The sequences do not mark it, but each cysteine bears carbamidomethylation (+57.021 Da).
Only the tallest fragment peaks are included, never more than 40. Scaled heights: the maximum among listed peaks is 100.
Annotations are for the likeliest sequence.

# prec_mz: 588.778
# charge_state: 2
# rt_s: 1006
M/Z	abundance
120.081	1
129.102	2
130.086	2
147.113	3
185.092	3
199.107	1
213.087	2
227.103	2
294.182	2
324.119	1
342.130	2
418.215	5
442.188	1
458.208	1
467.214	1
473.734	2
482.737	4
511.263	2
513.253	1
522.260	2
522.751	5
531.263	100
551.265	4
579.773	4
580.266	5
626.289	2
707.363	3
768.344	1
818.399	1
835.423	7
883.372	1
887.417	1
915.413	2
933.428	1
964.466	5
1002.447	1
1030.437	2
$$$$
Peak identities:
120.081 → imm F
129.102 → y1-H2O+
130.086 → y1-NH3+
147.113 → y1+
185.092 → a2+
199.107 → int PE-CO
213.087 → b2+
227.103 → int PE
294.182 → y2+
324.119 → b3-H2O+
342.130 → b3+
418.215 → y6++
442.188 → b7++
473.734 → y7-H2O++
482.737 → y7++
511.263 → int PEQR
522.260 → y8-H2O++
522.751 → y8-NH3++
531.263 → y8++
551.265 → y4+
579.773 → prec-H2O++
580.266 → prec-NH3++
626.289 → b5+
707.363 → y5+
768.344 → int PEQRPC
818.399 → y6-NH3+
835.423 → y6+
883.372 → b7+
964.466 → y7+
1002.447 → a8+
1030.437 → b8+
Hits: {"DPEQRPCFK": "high"}
Modifications: only the fixed ones
Molecular formula: C50H77N15O16S
Theoretical neutral mass: 1175.5393 Da
Share of listed intensity explained: 96%
Bond coverage: 7 of 8
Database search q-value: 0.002

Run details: Conditions of this sample: run type: standard; material: synthetic tryptic peptide pool. Mass spectrometer: Orbitrap Fusion ETD. Fragmentation method: HCD. Source: synthetic peptides.